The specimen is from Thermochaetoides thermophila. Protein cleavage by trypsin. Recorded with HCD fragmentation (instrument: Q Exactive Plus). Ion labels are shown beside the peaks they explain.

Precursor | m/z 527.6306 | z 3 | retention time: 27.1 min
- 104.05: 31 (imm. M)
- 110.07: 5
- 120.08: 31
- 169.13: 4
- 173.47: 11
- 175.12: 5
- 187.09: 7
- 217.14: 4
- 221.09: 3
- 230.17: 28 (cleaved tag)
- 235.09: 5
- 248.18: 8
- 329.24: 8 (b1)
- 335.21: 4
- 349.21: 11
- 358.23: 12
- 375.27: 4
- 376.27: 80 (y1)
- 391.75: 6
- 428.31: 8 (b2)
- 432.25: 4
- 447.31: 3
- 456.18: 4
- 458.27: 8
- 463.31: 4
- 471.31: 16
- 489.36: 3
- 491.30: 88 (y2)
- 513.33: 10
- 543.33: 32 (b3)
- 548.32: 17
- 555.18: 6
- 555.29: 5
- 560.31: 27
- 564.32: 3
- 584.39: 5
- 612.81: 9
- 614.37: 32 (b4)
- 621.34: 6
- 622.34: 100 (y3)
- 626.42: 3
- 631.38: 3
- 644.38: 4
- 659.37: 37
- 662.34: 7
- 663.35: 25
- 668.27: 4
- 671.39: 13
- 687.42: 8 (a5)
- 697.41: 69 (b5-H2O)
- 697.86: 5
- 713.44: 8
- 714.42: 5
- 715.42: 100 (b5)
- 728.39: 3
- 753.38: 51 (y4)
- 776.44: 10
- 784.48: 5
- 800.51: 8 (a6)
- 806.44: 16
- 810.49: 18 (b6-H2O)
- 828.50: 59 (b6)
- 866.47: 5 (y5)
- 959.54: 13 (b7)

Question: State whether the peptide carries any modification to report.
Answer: Yes, specifically a TMT 6/10/11-plex tag on the N-terminus and a TMT 6/10/11-plex tag on K10.

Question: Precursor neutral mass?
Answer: Result 1579.870 Da; calc: (m/z − 1.00728) × 3.

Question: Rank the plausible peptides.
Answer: [TMT6plex]-VVDATLMMDK[TMT6plex], secure

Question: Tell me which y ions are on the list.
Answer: y1, y2, y3, y4 and y5.

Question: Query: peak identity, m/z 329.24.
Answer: The peak at m/z 329.24 comes from b1, that is, the first residue (V), charge 1+.

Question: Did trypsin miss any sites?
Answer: Zero.

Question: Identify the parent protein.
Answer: RRM domain-containing protein (CTHT_0062490, G0SE55, Chaetomium thermophilum), residues 335 to 344.